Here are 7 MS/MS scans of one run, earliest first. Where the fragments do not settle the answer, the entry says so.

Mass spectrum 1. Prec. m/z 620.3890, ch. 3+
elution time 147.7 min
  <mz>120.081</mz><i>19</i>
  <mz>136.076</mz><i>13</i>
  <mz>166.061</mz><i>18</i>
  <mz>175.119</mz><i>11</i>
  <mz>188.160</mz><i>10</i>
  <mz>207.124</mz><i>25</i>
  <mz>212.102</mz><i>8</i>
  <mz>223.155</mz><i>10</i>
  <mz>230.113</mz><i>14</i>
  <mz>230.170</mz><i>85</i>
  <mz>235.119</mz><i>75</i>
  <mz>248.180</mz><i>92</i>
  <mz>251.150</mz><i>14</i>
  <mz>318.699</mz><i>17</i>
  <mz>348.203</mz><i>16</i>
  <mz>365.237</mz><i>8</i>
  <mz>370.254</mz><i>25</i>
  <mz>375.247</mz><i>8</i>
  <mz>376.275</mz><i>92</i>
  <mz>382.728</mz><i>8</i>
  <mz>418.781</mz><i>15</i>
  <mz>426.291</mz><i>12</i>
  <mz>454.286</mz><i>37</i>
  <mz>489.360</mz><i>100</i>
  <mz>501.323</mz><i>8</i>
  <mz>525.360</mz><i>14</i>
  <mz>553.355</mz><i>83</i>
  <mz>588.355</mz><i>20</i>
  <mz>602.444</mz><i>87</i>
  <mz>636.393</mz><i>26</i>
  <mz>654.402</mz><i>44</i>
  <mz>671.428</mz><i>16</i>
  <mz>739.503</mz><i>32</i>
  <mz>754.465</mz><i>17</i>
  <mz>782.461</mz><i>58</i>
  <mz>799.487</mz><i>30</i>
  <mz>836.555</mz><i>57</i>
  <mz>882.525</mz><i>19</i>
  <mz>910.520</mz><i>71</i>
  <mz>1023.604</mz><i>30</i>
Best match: (+229.16)-E(-18.01)LVTQQLPHLLK(+229.16)
Confidence in the match: 90%
Elemental formula: C81[13C]8H149N19[15N]2O21
Explained intensity: 79%
Bond coverage: 10 of 11
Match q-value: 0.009
Protein: Protein S100-A13 (S100A13, Q99584)
Neutral mass: 1858.145 Da
Ions assigned:
  <mz>120.081</mz><i>19</i> (n/a)
  <mz>136.076</mz><i>13</i> (n/a)
  <mz>166.061</mz><i>18</i> (n/a)
  <mz>175.119</mz><i>11</i> (n/a)
  <mz>188.160</mz><i>10</i> (n/a)
  <mz>207.124</mz><i>25</i> (int PH-CO)
  <mz>212.102</mz><i>8</i> (int TQ-H2O)
  <mz>223.155</mz><i>10</i> (int HL-CO)
  <mz>230.113</mz><i>14</i> (int TQ)
  <mz>230.170</mz><i>85</i> (tag ion)
  <mz>235.119</mz><i>75</i> (int PH)
  <mz>248.180</mz><i>92</i> (n/a)
  <mz>251.150</mz><i>14</i> (int HL)
  <mz>318.699</mz><i>17</i> (n/a)
  <mz>348.203</mz><i>16</i> (int LPH)
  <mz>365.237</mz><i>8</i> (n/a)
  <mz>370.254</mz><i>25</i> (y4++)
  <mz>375.247</mz><i>8</i> (n/a)
  <mz>376.275</mz><i>92</i> (y1)
  <mz>382.728</mz><i>8</i> (n/a)
  <mz>418.781</mz><i>15</i> (y5++)
  <mz>426.291</mz><i>12</i> (a2)
  <mz>454.286</mz><i>37</i> (b2)
  <mz>489.360</mz><i>100</i> (y2)
  <mz>501.323</mz><i>8</i> (n/a)
  <mz>525.360</mz><i>14</i> (a3)
  <mz>553.355</mz><i>83</i> (b3)
  <mz>588.355</mz><i>20</i> (n/a)
  <mz>602.444</mz><i>87</i> (y3)
  <mz>636.393</mz><i>26</i> (b4-H2O)
  <mz>654.402</mz><i>44</i> (b4)
  <mz>671.428</mz><i>16</i> (n/a)
  <mz>739.503</mz><i>32</i> (y4)
  <mz>754.465</mz><i>17</i> (a5)
  <mz>782.461</mz><i>58</i> (b5)
  <mz>799.487</mz><i>30</i> (n/a)
  <mz>836.555</mz><i>57</i> (y5)
  <mz>882.525</mz><i>19</i> (a6)
  <mz>910.520</mz><i>71</i> (b6)
  <mz>1023.604</mz><i>30</i> (b7)

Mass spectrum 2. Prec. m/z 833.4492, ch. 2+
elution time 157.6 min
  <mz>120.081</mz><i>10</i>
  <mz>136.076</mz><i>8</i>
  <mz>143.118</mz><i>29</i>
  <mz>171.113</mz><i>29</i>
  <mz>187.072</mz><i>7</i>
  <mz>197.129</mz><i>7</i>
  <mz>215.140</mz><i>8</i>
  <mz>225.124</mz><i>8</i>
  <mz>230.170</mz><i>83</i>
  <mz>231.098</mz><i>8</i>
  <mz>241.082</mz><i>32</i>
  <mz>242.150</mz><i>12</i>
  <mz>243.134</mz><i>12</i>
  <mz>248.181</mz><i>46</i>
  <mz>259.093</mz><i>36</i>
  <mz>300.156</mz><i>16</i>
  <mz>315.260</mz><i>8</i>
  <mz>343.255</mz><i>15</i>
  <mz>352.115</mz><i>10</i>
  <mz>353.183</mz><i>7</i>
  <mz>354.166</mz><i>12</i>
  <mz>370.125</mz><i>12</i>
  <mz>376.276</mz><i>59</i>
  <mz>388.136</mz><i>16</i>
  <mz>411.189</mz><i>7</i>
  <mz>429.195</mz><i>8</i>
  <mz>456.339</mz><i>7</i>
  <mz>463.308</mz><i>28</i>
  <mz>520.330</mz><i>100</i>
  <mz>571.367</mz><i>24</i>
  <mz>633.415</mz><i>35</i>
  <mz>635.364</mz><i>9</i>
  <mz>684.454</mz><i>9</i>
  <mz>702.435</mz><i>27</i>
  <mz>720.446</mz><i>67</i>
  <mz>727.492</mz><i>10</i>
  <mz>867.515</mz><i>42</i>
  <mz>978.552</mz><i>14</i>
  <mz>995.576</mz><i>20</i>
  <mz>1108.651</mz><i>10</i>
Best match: GLEEELQFSLGSK(+229.16)
Confidence in the match: 99%
Elemental formula: C71[13C]4H121N16[15N]O25
Explained intensity: 80%
Bond coverage: 11 of 12
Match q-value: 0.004
Neutral mass: 1664.884 Da
Ions assigned:
  <mz>120.081</mz><i>10</i> (imm(F))
  <mz>136.076</mz><i>8</i> (n/a)
  <mz>143.118</mz><i>29</i> (a2)
  <mz>171.113</mz><i>29</i> (b2)
  <mz>187.072</mz><i>7</i> (n/a)
  <mz>197.129</mz><i>7</i> (n/a)
  <mz>215.140</mz><i>8</i> (int LE-CO)
  <mz>225.124</mz><i>8</i> (int LE-H2O)
  <mz>230.170</mz><i>83</i> (tag ion)
  <mz>231.098</mz><i>8</i> (int EE-CO)
  <mz>241.082</mz><i>32</i> (int EE-H2O)
  <mz>242.150</mz><i>12</i> (int LQ)
  <mz>243.134</mz><i>12</i> (int LE)
  <mz>248.181</mz><i>46</i> (n/a)
  <mz>259.093</mz><i>36</i> (int EE)
  <mz>300.156</mz><i>16</i> (b3)
  <mz>315.260</mz><i>8</i> (n/a)
  <mz>343.255</mz><i>15</i> (n/a)
  <mz>352.115</mz><i>10</i> (n/a)
  <mz>353.183</mz><i>7</i> (n/a)
  <mz>354.166</mz><i>12</i> (n/a)
  <mz>370.125</mz><i>12</i> (int EEE-H2O)
  <mz>376.276</mz><i>59</i> (y1)
  <mz>388.136</mz><i>16</i> (int EEE)
  <mz>411.189</mz><i>7</i> (b4-H2O)
  <mz>429.195</mz><i>8</i> (b4)
  <mz>456.339</mz><i>7</i> (n/a)
  <mz>463.308</mz><i>28</i> (y2)
  <mz>520.330</mz><i>100</i> (y3)
  <mz>571.367</mz><i>24</i> (n/a)
  <mz>633.415</mz><i>35</i> (y4)
  <mz>635.364</mz><i>9</i> (n/a)
  <mz>684.454</mz><i>9</i> (n/a)
  <mz>702.435</mz><i>27</i> (y5-H2O)
  <mz>720.446</mz><i>67</i> (y5)
  <mz>727.492</mz><i>10</i> (n/a)
  <mz>867.515</mz><i>42</i> (y6)
  <mz>978.552</mz><i>14</i> (y7-NH3)
  <mz>995.576</mz><i>20</i> (y7)
  <mz>1108.651</mz><i>10</i> (y8)

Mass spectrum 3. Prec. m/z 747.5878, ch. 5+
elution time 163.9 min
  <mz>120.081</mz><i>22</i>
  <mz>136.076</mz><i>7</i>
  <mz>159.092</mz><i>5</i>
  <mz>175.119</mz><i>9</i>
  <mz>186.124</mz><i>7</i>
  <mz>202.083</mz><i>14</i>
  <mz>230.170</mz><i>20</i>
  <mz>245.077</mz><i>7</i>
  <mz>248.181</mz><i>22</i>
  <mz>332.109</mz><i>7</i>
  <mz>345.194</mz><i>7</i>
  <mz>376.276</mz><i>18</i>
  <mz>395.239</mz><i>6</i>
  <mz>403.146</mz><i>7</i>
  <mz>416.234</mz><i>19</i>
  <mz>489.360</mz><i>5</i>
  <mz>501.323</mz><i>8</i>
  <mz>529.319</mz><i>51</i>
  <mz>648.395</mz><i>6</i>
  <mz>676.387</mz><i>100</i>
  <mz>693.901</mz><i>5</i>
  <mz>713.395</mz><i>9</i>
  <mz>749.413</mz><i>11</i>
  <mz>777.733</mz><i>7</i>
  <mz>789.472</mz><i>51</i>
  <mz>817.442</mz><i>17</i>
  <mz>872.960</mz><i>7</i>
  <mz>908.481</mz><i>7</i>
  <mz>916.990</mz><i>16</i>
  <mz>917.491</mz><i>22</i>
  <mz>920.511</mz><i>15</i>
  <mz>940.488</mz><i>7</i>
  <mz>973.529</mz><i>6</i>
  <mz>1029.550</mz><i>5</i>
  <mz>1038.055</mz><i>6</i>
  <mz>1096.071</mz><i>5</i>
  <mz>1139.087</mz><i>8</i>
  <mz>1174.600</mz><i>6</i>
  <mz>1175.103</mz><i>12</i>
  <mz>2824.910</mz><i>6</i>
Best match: (+229.16)-DAIFIMTSNVASDEIAQHALQLRQEALEM(+15.99)SR via the M+1 peak
Confidence in the match: 55%
Competing matches: other [45%]
Neutral mass: 3732.903 Da (M+1 peak)
Ions assigned:
  <mz>120.081</mz><i>22</i> (imm(F))
  <mz>136.076</mz><i>7</i> (n/a)
  <mz>159.092</mz><i>5</i> (n/a)
  <mz>175.119</mz><i>9</i> (y1)
  <mz>186.124</mz><i>7</i> (n/a)
  <mz>202.083</mz><i>14</i> (int SN)
  <mz>230.170</mz><i>20</i> (tag ion)
  <mz>245.077</mz><i>7</i> (int DE)
  <mz>248.181</mz><i>22</i> (n/a)
  <mz>332.109</mz><i>7</i> (int SDE)
  <mz>345.194</mz><i>7</i> (b1)
  <mz>376.276</mz><i>18</i> (n/a)
  <mz>395.239</mz><i>6</i> (n/a)
  <mz>403.146</mz><i>7</i> (int ASDE)
  <mz>416.234</mz><i>19</i> (b2)
  <mz>489.360</mz><i>5</i> (n/a)
  <mz>501.323</mz><i>8</i> (a3)
  <mz>529.319</mz><i>51</i> (b3)
  <mz>648.395</mz><i>6</i> (a4)
  <mz>676.387</mz><i>100</i> (b4)
  <mz>693.901</mz><i>5</i> (n/a)
  <mz>713.395</mz><i>9</i> (n/a)
  <mz>749.413</mz><i>11</i> (n/a)
  <mz>777.733</mz><i>7</i> (n/a)
  <mz>789.472</mz><i>51</i> (b5)
  <mz>817.442</mz><i>17</i> (n/a)
  <mz>872.960</mz><i>7</i> (n/a)
  <mz>908.481</mz><i>7</i> (n/a)
  <mz>916.990</mz><i>16</i> (n/a)
  <mz>917.491</mz><i>22</i> (n/a)
  <mz>920.511</mz><i>15</i> (b6)
  <mz>940.488</mz><i>7</i> (n/a)
  <mz>973.529</mz><i>6</i> (n/a)
  <mz>1029.550</mz><i>5</i> (n/a)
  <mz>1038.055</mz><i>6</i> (n/a)
  <mz>1096.071</mz><i>5</i> (n/a)
  <mz>1139.087</mz><i>8</i> (n/a)
  <mz>1174.600</mz><i>6</i> (n/a)
  <mz>1175.103</mz><i>12</i> (n/a)
  <mz>2824.910</mz><i>6</i> (n/a)

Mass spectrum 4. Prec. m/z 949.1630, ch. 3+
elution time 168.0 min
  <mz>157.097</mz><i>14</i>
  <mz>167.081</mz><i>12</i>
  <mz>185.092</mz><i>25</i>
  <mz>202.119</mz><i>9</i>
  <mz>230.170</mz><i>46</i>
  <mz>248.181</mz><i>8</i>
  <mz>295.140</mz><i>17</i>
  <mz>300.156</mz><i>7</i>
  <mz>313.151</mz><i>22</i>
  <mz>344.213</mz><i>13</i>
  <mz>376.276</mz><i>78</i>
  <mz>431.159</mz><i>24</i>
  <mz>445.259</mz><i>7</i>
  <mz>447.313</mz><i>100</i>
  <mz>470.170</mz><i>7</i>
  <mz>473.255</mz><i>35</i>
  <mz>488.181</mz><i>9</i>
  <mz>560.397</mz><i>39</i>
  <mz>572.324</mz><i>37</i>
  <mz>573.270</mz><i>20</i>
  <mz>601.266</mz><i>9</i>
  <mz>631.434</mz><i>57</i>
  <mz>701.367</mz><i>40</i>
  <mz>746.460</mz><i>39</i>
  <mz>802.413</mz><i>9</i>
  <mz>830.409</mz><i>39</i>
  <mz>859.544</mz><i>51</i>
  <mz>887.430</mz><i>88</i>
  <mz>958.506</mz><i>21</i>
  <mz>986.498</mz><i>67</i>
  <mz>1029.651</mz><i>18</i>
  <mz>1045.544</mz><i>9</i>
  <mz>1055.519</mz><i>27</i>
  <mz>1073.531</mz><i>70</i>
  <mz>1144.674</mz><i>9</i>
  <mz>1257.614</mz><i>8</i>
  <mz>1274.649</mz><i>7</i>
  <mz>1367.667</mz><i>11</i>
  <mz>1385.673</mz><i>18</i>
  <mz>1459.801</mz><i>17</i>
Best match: (+229.16)-NEVEEGVSPSQPSMDGILDAIAK(+229.16) via the M+1 peak
Confidence in the match: 99%
Elemental formula: C116[13C]8H204N28[15N]2O43S
Explained intensity: 95%
Bond coverage: 18 of 22
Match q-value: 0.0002
Protein: Exocyst complex component 3 (EXOC3, O60645)
Neutral mass: 2844.467 Da (M+1 peak)
Ions assigned:
  <mz>157.097</mz><i>14</i> (int GV)
  <mz>167.081</mz><i>12</i> (int SP-H2O)
  <mz>185.092</mz><i>25</i> (int SP)
  <mz>202.119</mz><i>9</i> (n/a)
  <mz>230.170</mz><i>46</i> (tag ion)
  <mz>248.181</mz><i>8</i> (n/a)
  <mz>295.140</mz><i>17</i> (int PSQ-H2O)
  <mz>300.156</mz><i>7</i> (int LDA)
  <mz>313.151</mz><i>22</i> (int PSQ)
  <mz>344.213</mz><i>13</i> (b1)
  <mz>376.276</mz><i>78</i> (y1)
  <mz>431.159</mz><i>24</i> (int PSMD)
  <mz>445.259</mz><i>7</i> (a2)
  <mz>447.313</mz><i>100</i> (y2)
  <mz>470.170</mz><i>7</i> (n/a)
  <mz>473.255</mz><i>35</i> (b2)
  <mz>488.181</mz><i>9</i> (int PSMDG)
  <mz>560.397</mz><i>39</i> (y3)
  <mz>572.324</mz><i>37</i> (b3)
  <mz>573.270</mz><i>20</i> (n/a)
  <mz>601.266</mz><i>9</i> (int PSMDGI)
  <mz>631.434</mz><i>57</i> (y4)
  <mz>701.367</mz><i>40</i> (b4)
  <mz>746.460</mz><i>39</i> (y5)
  <mz>802.413</mz><i>9</i> (a5)
  <mz>830.409</mz><i>39</i> (b5)
  <mz>859.544</mz><i>51</i> (y6)
  <mz>887.430</mz><i>88</i> (b6)
  <mz>958.506</mz><i>21</i> (a7)
  <mz>986.498</mz><i>67</i> (b7)
  <mz>1029.651</mz><i>18</i> (y8)
  <mz>1045.544</mz><i>9</i> (n/a)
  <mz>1055.519</mz><i>27</i> (b8-H2O)
  <mz>1073.531</mz><i>70</i> (b8)
  <mz>1144.674</mz><i>9</i> (y9)
  <mz>1257.614</mz><i>8</i> (b10)
  <mz>1274.649</mz><i>7</i> (n/a)
  <mz>1367.667</mz><i>11</i> (b11-H2O)
  <mz>1385.673</mz><i>18</i> (b11)
  <mz>1459.801</mz><i>17</i> (y12)

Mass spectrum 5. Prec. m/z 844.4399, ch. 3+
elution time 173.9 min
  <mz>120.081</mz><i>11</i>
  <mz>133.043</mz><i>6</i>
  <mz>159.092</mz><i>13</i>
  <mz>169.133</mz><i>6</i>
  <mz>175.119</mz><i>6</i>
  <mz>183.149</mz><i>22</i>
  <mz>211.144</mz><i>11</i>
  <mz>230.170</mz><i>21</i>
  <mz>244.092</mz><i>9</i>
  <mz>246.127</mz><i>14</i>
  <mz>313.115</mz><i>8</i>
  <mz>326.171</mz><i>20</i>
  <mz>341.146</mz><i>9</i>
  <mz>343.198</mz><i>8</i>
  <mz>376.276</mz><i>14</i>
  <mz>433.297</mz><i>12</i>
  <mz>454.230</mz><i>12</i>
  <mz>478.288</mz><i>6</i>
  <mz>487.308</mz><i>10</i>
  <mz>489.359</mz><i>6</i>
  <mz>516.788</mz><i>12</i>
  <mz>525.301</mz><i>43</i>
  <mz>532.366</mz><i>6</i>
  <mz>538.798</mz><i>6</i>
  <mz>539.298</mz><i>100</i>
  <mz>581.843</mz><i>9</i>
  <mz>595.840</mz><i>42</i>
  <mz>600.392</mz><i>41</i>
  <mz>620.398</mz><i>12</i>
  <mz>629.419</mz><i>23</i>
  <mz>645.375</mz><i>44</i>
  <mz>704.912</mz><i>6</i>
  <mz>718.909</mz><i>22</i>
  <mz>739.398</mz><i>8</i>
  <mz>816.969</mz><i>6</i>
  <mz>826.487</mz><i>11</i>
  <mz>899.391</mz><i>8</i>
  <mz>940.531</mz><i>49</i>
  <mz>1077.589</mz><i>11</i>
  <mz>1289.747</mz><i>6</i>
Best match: (+229.16)-SLGLPENHIVFPVPID(-18.01)QC(+57.02)IDG
Confidence in the match: 20%
Competing matches: (+229.16)-SLGLPENHIVFPVPIDQC(+57.02)ID(-18.01)G [20%]; other [60%]
Positional isomers that this scan does not fully resolve.
Neutral mass: 2530.298 Da
Ions assigned for the leading candidate:
  <mz>120.081</mz><i>11</i> (imm(F))
  <mz>133.043</mz><i>6</i> (imm(C(cam)))
  <mz>159.092</mz><i>13</i> (n/a)
  <mz>169.133</mz><i>6</i> (n/a)
  <mz>175.119</mz><i>6</i> (n/a)
  <mz>183.149</mz><i>22</i> (int LP-CO)
  <mz>211.144</mz><i>11</i> (int LP)
  <mz>230.170</mz><i>21</i> (tag ion)
  <mz>244.092</mz><i>9</i> (int EN)
  <mz>246.127</mz><i>14</i> (n/a)
  <mz>313.115</mz><i>8</i> (n/a)
  <mz>326.171</mz><i>20</i> (n/a)
  <mz>341.146</mz><i>9</i> (int PEN)
  <mz>343.198</mz><i>8</i> (n/a)
  <mz>376.276</mz><i>14</i> (n/a)
  <mz>433.297</mz><i>12</i> (n/a)
  <mz>454.230</mz><i>12</i> (int LPEN)
  <mz>478.288</mz><i>6</i> (n/a)
  <mz>487.308</mz><i>10</i> (b3)
  <mz>489.359</mz><i>6</i> (n/a)
  <mz>516.788</mz><i>12</i> (n/a)
  <mz>525.301</mz><i>43</i> (n/a)
  <mz>532.366</mz><i>6</i> (n/a)
  <mz>538.798</mz><i>6</i> (n/a)
  <mz>539.298</mz><i>100</i> (b8++)
  <mz>581.843</mz><i>9</i> (n/a)
  <mz>595.840</mz><i>42</i> (b9++)
  <mz>600.392</mz><i>41</i> (b4)
  <mz>620.398</mz><i>12</i> (n/a)
  <mz>629.419</mz><i>23</i> (n/a)
  <mz>645.375</mz><i>44</i> (b10++)
  <mz>704.912</mz><i>6</i> (n/a)
  <mz>718.909</mz><i>22</i> (b11++)
  <mz>739.398</mz><i>8</i> (n/a)
  <mz>816.969</mz><i>6</i> (b13++)
  <mz>826.487</mz><i>11</i> (b6)
  <mz>899.391</mz><i>8</i> (y8)
  <mz>940.531</mz><i>49</i> (b7)
  <mz>1077.589</mz><i>11</i> (b8)
  <mz>1289.747</mz><i>6</i> (b10)

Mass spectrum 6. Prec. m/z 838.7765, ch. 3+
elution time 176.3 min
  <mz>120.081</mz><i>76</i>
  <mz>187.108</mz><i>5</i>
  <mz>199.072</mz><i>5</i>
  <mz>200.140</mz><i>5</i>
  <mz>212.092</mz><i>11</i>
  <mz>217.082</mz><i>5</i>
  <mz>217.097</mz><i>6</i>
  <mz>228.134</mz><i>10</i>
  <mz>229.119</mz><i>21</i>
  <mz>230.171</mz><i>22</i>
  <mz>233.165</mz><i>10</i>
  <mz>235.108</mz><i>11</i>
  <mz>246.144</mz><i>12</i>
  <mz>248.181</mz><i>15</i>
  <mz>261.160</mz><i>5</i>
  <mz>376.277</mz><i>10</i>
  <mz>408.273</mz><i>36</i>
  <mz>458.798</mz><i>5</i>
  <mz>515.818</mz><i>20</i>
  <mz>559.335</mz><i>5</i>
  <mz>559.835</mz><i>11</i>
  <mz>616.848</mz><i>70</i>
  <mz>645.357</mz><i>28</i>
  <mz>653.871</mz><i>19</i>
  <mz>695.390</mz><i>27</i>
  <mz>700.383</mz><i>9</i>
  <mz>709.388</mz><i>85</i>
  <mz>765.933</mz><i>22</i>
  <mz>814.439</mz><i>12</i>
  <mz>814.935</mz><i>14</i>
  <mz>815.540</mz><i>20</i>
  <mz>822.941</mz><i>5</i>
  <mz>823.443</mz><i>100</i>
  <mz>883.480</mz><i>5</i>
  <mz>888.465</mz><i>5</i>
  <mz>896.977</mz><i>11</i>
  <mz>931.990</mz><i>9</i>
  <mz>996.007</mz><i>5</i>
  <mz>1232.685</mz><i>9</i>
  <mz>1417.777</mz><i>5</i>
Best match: (+229.16)-K(+229.16)LDTNSDGQLDFSEFLNL
Confidence in the match: 99%
Elemental formula: C106[13C]8H178N24[15N]2O37
Explained intensity: 85%
Bond coverage: 11 of 17
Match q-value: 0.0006
Protein: Protein S100-A11 (S100A11, P31949)
Neutral mass: 2513.308 Da
Ions assigned:
  <mz>120.081</mz><i>76</i> (imm(F))
  <mz>187.108</mz><i>5</i> (n/a)
  <mz>199.072</mz><i>5</i> (int DT-H2O)
  <mz>200.140</mz><i>5</i> (n/a)
  <mz>212.092</mz><i>11</i> (n/a)
  <mz>217.082</mz><i>5</i> (int DT)
  <mz>217.097</mz><i>6</i> (int FS-H2O)
  <mz>228.134</mz><i>10</i> (y2-H2O)
  <mz>229.119</mz><i>21</i> (y2-NH3)
  <mz>230.171</mz><i>22</i> (tag ion)
  <mz>233.165</mz><i>10</i> (int FL-CO)
  <mz>235.108</mz><i>11</i> (int FS)
  <mz>246.144</mz><i>12</i> (y2)
  <mz>248.181</mz><i>15</i> (n/a)
  <mz>261.160</mz><i>5</i> (int FL)
  <mz>376.277</mz><i>10</i> (n/a)
  <mz>408.273</mz><i>36</i> (b3++)
  <mz>458.798</mz><i>5</i> (b4++)
  <mz>515.818</mz><i>20</i> (b5++)
  <mz>559.335</mz><i>5</i> (b6++)
  <mz>559.835</mz><i>11</i> (n/a)
  <mz>616.848</mz><i>70</i> (b7++)
  <mz>645.357</mz><i>28</i> (b8++)
  <mz>653.871</mz><i>19</i> (n/a)
  <mz>695.390</mz><i>27</i> (n/a)
  <mz>700.383</mz><i>9</i> (b9-H2O++)
  <mz>709.388</mz><i>85</i> (b9++)
  <mz>765.933</mz><i>22</i> (b10++)
  <mz>814.439</mz><i>12</i> (b11-H2O++)
  <mz>814.935</mz><i>14</i> (b11-NH3++)
  <mz>815.540</mz><i>20</i> (b3)
  <mz>822.941</mz><i>5</i> (n/a)
  <mz>823.443</mz><i>100</i> (b11++)
  <mz>883.480</mz><i>5</i> (n/a)
  <mz>888.465</mz><i>5</i> (b12-NH3++)
  <mz>896.977</mz><i>11</i> (b12++)
  <mz>931.990</mz><i>9</i> (b13-NH3++)
  <mz>996.007</mz><i>5</i> (b14-H2O++)
  <mz>1232.685</mz><i>9</i> (b7)
  <mz>1417.777</mz><i>5</i> (b9)

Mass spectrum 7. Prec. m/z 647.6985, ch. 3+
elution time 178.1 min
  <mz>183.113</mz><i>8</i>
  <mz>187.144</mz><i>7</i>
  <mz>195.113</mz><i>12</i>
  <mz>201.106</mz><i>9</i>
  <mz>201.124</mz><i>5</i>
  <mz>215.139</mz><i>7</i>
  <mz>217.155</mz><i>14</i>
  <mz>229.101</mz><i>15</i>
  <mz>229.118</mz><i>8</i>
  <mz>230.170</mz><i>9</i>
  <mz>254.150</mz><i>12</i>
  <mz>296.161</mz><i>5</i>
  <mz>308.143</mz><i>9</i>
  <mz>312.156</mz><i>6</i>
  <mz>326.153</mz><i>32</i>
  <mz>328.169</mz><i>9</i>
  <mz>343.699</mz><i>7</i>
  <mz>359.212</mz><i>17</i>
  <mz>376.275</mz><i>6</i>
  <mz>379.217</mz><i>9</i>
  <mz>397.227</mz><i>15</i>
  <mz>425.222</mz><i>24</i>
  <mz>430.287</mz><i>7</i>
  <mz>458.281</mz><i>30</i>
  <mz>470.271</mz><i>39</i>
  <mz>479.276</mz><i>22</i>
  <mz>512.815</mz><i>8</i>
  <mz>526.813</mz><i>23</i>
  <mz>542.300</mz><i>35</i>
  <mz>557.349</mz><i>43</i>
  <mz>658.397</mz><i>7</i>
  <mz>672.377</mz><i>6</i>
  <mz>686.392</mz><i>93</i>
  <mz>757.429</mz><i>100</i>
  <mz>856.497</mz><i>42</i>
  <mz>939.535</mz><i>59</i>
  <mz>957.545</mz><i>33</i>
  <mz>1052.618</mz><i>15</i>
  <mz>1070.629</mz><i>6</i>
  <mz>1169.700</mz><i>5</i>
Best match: (+229.16)-EVVEAVTIVETPPMVV
Confidence in the match: 99%
Elemental formula: C85[13C]4H150N17[15N]O27S
Explained intensity: 80%
Bond coverage: 11 of 15
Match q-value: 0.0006
Protein: Large ribosomal subunit protein uL3 (RPL3, P39023)
Neutral mass: 1940.074 Da
Ions assigned:
  <mz>183.113</mz><i>8</i> (int VT-H2O)
  <mz>187.144</mz><i>7</i> (int TI-CO)
  <mz>195.113</mz><i>12</i> (int PP)
  <mz>201.106</mz><i>9</i> (int PM-CO)
  <mz>201.124</mz><i>5</i> (int VT)
  <mz>215.139</mz><i>7</i> (int TI)
  <mz>217.155</mz><i>14</i> (y2)
  <mz>229.101</mz><i>15</i> (int PM)
  <mz>229.118</mz><i>8</i> (int VE)
  <mz>230.170</mz><i>9</i> (tag ion)
  <mz>254.150</mz><i>12</i> (n/a)
  <mz>296.161</mz><i>5</i> (int TPP)
  <mz>308.143</mz><i>9</i> (n/a)
  <mz>312.156</mz><i>6</i> (n/a)
  <mz>326.153</mz><i>32</i> (int PPM)
  <mz>328.169</mz><i>9</i> (int PMV)
  <mz>343.699</mz><i>7</i> (n/a)
  <mz>359.212</mz><i>17</i> (b1)
  <mz>376.275</mz><i>6</i> (n/a)
  <mz>379.217</mz><i>9</i> (n/a)
  <mz>397.227</mz><i>15</i> (n/a)
  <mz>425.222</mz><i>24</i> (int PPMV)
  <mz>430.287</mz><i>7</i> (a2)
  <mz>458.281</mz><i>30</i> (b2)
  <mz>470.271</mz><i>39</i> (n/a)
  <mz>479.276</mz><i>22</i> (n/a)
  <mz>512.815</mz><i>8</i> (n/a)
  <mz>526.813</mz><i>23</i> (n/a)
  <mz>542.300</mz><i>35</i> (y5)
  <mz>557.349</mz><i>43</i> (b3)
  <mz>658.397</mz><i>7</i> (a4)
  <mz>672.377</mz><i>6</i> (n/a)
  <mz>686.392</mz><i>93</i> (b4)
  <mz>757.429</mz><i>100</i> (b5)
  <mz>856.497</mz><i>42</i> (b6)
  <mz>939.535</mz><i>59</i> (b7-H2O)
  <mz>957.545</mz><i>33</i> (b7)
  <mz>1052.618</mz><i>15</i> (b8-H2O)
  <mz>1070.629</mz><i>6</i> (b8)
  <mz>1169.700</mz><i>5</i> (b9)

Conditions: Species of origin: Homo sapiens. Sample details: material: lung tissue; clinical group: never-smoker lung adenocarcinoma without EGFR or ALK alteration; extract: tryptic peptides, high-pH reversed-phase fraction, global proteome; fraction: 3. Proteins were subjected to digestion with trypsin. Acquired on Q Exactive with HCD.